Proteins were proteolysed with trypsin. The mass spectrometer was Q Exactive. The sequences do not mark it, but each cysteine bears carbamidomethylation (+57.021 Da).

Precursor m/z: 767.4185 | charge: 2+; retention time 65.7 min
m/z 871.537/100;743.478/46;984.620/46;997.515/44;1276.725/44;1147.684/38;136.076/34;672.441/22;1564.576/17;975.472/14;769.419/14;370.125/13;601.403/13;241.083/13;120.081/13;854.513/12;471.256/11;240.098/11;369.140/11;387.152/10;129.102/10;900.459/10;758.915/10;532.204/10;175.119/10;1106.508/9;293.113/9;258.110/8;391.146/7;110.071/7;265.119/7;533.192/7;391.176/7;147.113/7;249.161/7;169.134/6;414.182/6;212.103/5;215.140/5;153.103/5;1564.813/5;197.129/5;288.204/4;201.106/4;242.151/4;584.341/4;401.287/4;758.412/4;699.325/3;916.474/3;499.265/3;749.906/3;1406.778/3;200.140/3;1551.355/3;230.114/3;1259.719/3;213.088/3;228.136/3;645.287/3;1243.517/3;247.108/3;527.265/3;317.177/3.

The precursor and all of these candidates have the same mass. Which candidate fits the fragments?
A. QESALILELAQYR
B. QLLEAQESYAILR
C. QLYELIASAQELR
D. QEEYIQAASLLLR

QEEYIQAASLLLR, choice D. Matches (b and y ions) = 3 for A, 4 for B, 3 for C and 12 for D.

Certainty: 99%
Peak labels: 136.076 immonium Y | 175.119 y1 | 230.114 a2 | 240.098 b2-H2O | 241.083 b2-NH3 | 242.151 int(IQ) | 258.110 b2 | 265.119 int(EY-CO) | 288.204 y2 | 293.113 int(EY) | 369.140 b3-H2O | 370.125 b3-NH3 | 387.152 b3 | 401.287 y3 | 532.204 b4-H2O | 533.192 b4-NH3 | 601.403 y5 | 645.287 b5-H2O | 672.441 y6 | 743.478 y7 | 758.412 parent-H2O++ | 854.513 y8-NH3 | 871.537 y8 | 984.620 y9 | 1147.684 y10 | 1276.725 y11